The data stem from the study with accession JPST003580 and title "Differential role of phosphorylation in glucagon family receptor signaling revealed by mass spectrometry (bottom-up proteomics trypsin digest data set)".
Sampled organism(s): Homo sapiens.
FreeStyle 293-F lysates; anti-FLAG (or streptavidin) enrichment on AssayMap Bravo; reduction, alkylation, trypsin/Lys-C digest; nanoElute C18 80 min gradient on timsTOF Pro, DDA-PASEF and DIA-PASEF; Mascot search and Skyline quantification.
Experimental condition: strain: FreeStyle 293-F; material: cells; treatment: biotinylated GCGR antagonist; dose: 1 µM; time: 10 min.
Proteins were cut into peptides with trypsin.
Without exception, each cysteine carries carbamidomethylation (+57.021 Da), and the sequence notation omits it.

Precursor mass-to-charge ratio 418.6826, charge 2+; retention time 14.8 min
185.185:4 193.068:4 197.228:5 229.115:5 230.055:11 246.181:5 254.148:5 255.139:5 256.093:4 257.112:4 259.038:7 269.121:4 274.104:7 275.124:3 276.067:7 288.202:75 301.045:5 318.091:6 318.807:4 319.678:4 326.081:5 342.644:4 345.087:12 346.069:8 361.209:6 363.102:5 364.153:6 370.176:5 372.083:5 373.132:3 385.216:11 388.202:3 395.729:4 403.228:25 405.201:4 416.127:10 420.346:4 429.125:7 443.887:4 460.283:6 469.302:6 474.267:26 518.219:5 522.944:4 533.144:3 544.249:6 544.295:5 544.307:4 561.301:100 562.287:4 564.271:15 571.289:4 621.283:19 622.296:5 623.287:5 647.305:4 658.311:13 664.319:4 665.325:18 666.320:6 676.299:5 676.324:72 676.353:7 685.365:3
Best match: CDSADLR
Assignment confidence: very high
Other possibilities: none found
PTMs: only the fixed ones
Calculated mass: 835.3494 Da
Explained intensity: 56%
Cleavages seen: 5 of 6
From protein: Bcl-2-associated transcription factor 1 (BCLAF1, Q9NYF8)
Position in protein: 688-694
Taxon: Homo sapiens
Residues the ladder does not order: L6-R7
Fragment annotation: 256.093 is internal DSA-H2O, 274.104 is internal DSA, 276.067 is b2, 288.202 is y2, 345.087 is b3-H2O, 363.102 is b3, 385.216 is y3-H2O, 403.228 is y3, 416.127 is b4-H2O, 474.267 is y4, 561.301 is y5, 658.311 is y6-H2O, 676.324 is y6